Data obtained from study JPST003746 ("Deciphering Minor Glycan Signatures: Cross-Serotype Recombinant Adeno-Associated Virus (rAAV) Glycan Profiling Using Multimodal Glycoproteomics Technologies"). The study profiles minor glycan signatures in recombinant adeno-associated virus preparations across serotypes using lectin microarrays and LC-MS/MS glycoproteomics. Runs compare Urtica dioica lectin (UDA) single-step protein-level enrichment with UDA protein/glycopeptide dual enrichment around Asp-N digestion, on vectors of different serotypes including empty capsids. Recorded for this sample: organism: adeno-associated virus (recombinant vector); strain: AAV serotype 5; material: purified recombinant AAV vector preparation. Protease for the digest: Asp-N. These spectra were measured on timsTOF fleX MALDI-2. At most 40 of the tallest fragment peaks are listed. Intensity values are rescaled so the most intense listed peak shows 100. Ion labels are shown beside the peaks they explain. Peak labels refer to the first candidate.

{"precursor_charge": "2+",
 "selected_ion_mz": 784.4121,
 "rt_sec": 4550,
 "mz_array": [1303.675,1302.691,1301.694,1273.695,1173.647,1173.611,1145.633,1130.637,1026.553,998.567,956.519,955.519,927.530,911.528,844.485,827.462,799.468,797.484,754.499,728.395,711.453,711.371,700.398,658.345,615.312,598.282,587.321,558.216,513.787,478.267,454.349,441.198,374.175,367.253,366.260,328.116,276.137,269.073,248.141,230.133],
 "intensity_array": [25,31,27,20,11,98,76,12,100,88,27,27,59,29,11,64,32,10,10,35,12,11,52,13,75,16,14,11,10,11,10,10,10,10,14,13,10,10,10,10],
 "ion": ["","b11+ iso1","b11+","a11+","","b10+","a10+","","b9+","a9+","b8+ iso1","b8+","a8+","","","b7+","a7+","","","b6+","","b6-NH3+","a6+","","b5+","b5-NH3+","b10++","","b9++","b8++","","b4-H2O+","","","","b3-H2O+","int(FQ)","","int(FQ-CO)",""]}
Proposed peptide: DETLRLVQAFQFT
Reliability: 99%
Lower-ranked matches: none
Mods: none
Calculated mass: 1566.8042 Da
Bonds covered: 7 of 12
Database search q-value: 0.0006
Measured neutral mass: 1566.810 Da
Order not fixed by the main ion series: D1-R5, F12-T13